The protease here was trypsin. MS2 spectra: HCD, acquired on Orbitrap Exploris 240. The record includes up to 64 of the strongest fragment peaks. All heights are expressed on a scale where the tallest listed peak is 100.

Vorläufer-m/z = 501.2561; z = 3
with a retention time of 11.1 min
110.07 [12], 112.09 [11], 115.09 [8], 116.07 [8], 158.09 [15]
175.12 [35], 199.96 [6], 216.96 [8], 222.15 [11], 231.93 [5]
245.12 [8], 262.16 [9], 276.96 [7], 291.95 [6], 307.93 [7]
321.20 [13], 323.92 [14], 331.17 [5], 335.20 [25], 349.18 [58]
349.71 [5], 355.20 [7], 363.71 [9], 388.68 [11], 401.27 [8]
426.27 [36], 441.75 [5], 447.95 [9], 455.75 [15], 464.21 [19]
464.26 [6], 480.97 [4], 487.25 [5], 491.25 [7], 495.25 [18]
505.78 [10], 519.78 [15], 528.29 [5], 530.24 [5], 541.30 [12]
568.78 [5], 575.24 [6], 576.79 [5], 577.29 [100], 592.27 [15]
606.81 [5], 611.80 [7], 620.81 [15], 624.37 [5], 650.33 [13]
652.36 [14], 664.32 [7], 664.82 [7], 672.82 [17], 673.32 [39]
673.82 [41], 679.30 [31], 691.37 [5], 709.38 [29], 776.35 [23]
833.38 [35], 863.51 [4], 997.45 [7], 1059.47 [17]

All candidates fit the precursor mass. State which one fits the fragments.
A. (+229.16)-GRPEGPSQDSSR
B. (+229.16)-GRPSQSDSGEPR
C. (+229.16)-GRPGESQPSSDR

Option A: (+229.16)-GRPEGPSQDSSR. Matching b and y ions: 18 for A, 5 for B and 11 for C.

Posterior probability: 99%
Peak identities:
| m/z | ion |
|---|---|
| 175.12 | y1+ |
| 349.18 | y3+ |
| 464.21 | y4+ |
| 592.27 | y5+ |
| 679.30 | y6+ |
| 776.35 | y7+ |
| 388.68 | y7++ |
| 833.38 | y8+ |
| 1059.47 | y10+ |
| 530.24 | y10++ |
| 222.15 | b2++ |
| 335.20 | b4++ |
| 363.71 | b5++ |
| 455.75 | b7++ |
| 519.78 | b8++ |
| 577.29 | b9++ |
| 620.81 | b10++ |
| 664.32 | b11++ |
| 158.09 | y1-NH3+ |
| 245.12 | y2-NH3+ |
| 331.17 | y3-H2O+ |
| 575.24 | y5-NH3+ |
| 426.27 | b2-NH3+ |
| 262.16 | b3-NH3++ |
| 652.36 | b4-NH3+ |
| 709.38 | b5-NH3+ |
| 355.20 | b5-NH3++ |
| 568.78 | b9-NH3++ |
| 611.80 | b10-H2O++ |
| 495.25 | p-H2O+++ |
| 112.09 | Imm-R-NH3 |
| 664.82 | b11++ M+1 |